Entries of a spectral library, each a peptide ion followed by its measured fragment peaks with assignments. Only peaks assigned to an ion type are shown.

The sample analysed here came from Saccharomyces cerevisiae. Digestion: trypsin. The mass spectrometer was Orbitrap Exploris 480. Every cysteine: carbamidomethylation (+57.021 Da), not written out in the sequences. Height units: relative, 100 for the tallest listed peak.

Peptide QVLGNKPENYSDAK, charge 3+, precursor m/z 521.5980
(101.071, 10) "a1"
(102.055, 12) "imm E"
(129.102, 91) "y1-18"
(130.087, 14) "y1-17"
(136.076, 13) "imm Y"
(147.113, 30) "y1"
(171.114, 5) "int LG"
(200.139, 41) "a2"
(209.093, 7) "int PE-18"
(210.124, 15) "b2-18"
(218.150, 62) "y2"
(227.104, 5) "int PE"
(228.135, 12) "b2"
(243.145, 7) "int NK"
(285.154, 5) "int LGN"
(323.211, 5) "b3-18"
(333.177, 5) "y3"
(341.146, 8) "int PEN"
(420.211, 12) "y4"
(462.211, 10) "y8^2"
(494.272, 7) "b5-18"
(515.597, 16) "parent-18^3"
(526.252, 7) "y9^2"
(583.271, 12) "y5"
(591.239, 5) "int PENYS"
(603.279, 8) "y11-17^2"
(611.791, 32) "y11^2"
(622.366, 6) "b6-18"
(664.322, 12) "b12-18^2"
(668.328, 25) "y12^2"
(697.314, 15) "y6"
(826.358, 13) "y7"
(906.370, 6) "y8-17"
(923.411, 100) "y8"
Estimated probability: 99%

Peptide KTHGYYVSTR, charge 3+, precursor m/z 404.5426
(110.071, 16) "imm H"
(136.076, 100) "imm Y"
(158.093, 9) "y1-17"
(175.119, 80) "y1"
(184.109, 9) "b3^2"
(259.140, 6) "y2-17"
(276.169, 9) "y2"
(363.198, 97) "y3"
(375.684, 8) "b6^2"
(424.233, 7) "b4"
(462.267, 60) "y4"
(542.273, 13) "y9^2"
(570.264, 14) "b5-17"
(587.299, 10) "b5"
(625.331, 40) "y5"
(722.363, 7) "a6"
(733.331, 9) "b6-17"
(750.361, 9) "b6"
(845.424, 9) "y7"
Estimated probability: 99%

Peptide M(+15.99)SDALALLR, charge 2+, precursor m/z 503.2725
(158.094, 4) "y1-17"
(171.077, 10) "b2-64"
(175.119, 33) "y1"
(185.129, 6) "int AL"
(187.071, 4) "int DA"
(207.080, 28) "a2"
(217.064, 4) "b2-18"
(235.076, 21) "b2"
(271.178, 9) "y2-17"
(286.103, 5) "b3-64"
(288.203, 15) "y2"
(293.207, 4) "y5^2"
(332.089, 4) "b3-18"
(350.102, 17) "b3"
(371.192, 4) "int DALA"
(401.287, 29) "y3"
(420.753, 7) "y8-18^2"
(421.137, 11) "b4"
(471.274, 8) "parent-64^2"
(472.324, 100) "y4"
(494.759, 8) "parent-17^2"
(585.409, 80) "y5"
(656.445, 79) "y6"
(771.472, 83) "y7"
(840.498, 9) "y8-18"
(858.505, 59) "y8"
Estimated probability: 99%

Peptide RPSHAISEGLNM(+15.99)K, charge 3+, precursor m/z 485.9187
(110.071, 18) "imm H"
(129.102, 26) "y1-18"
(130.087, 8) "y1-17"
(147.113, 9) "y1"
(189.087, 6) "int SE-28"
(217.083, 7) "int SE"
(228.134, 9) "int LN"
(230.150, 7) "y2-64"
(239.630, 100) "b4^2"
(254.159, 5) "b2"
(262.086, 5) "int NM(+15.99)"
(274.104, 10) "int SEG"
(275.148, 75) "b5^2"
(285.156, 5) "int GLN"
(294.148, 15) "y2"
(331.690, 11) "b6^2"
(341.192, 11) "b3"
(344.192, 13) "y3-64"
(366.202, 11) "b7-18^2"
(375.207, 7) "b7^2"
(391.163, 6) "y3-17"
(408.192, 12) "y3"
(439.725, 4) "b8^2"
(450.256, 12) "a4"
(464.585, 4) "parent-64^3"
(464.918, 5) "parent-64^3+i"
(468.236, 18) "b9^2"
(478.252, 78) "b4"
(514.299, 16) "y5-64"
(521.294, 29) "a5"
(549.289, 87) "b5"
(578.295, 20) "y5"
(634.382, 6) "a6"
(643.340, 12) "y6-64"
(662.377, 12) "b6"
(689.329, 4) "y6-18"
(707.341, 7) "y6"
(730.373, 56) "y7-64"
(794.371, 39) "y7"
(843.458, 11) "y8-64"
(907.462, 8) "y8"
(935.462, 10) "b9"
Estimated probability: 99%

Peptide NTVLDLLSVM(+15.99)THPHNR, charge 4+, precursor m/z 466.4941
(110.072, 10) "imm H"
(173.129, 13) "int TV-28"
(175.120, 8) "y1"
(188.103, 7) "a2"
(201.122, 14) "int TV"
(216.098, 20) "b2"
(229.118, 7) "int LD"
(289.161, 9) "y2"
(297.157, 10) "b3-18"
(315.168, 13) "b3"
(330.668, 10) "y5^2"
(422.712, 18) "y7-64^2"
(426.217, 8) "y3"
(428.250, 11) "b4"
(454.713, 28) "y7^2"
(472.244, 10) "y8-64^2"
(504.247, 14) "y8^2"
(515.765, 35) "y9-64^2"
(523.273, 100) "y4"
(525.264, 12) "b5-18"
(526.259, 7) "b5-17"
(538.759, 9) "y9-18^2"
(543.278, 14) "b5"
(547.762, 60) "y9^2"
(604.302, 17) "y10^2"
(638.345, 8) "b6-18"
(639.341, 8) "b6-17"
(660.336, 14) "y5"
(761.385, 16) "y6"
(844.414, 13) "y7-64"
(908.426, 9) "y7"
Estimated probability: 99%

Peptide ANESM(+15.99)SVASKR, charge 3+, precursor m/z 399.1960
(102.055, 7) "imm E"
(158.092, 8) "a2"
(169.061, 19) "b2-17"
(175.118, 28) "y1"
(186.087, 26) "b2"
(231.145, 10) "y4^2"
(235.074, 7) "int SM(+15.99)"
(244.092, 11) "int NE"
(315.191, 15) "y6-18^2"
(324.197, 9) "y6^2"
(390.246, 19) "y3"
(409.230, 9) "y8-64^2"
(441.230, 16) "y8^2"
(461.283, 100) "y4"
(473.753, 9) "y9-64^2"
(496.742, 10) "y9-18^2"
(505.751, 9) "y9^2"
(554.260, 9) "y10-17^2"
(560.353, 25) "y5"
(562.774, 8) "y10^2"
(629.373, 12) "y6-18"
(647.382, 79) "y6"
(730.422, 12) "y7-64"
(794.424, 8) "y7"
(817.455, 15) "y8-64"
(881.452, 8) "y8"
Estimated probability: 99%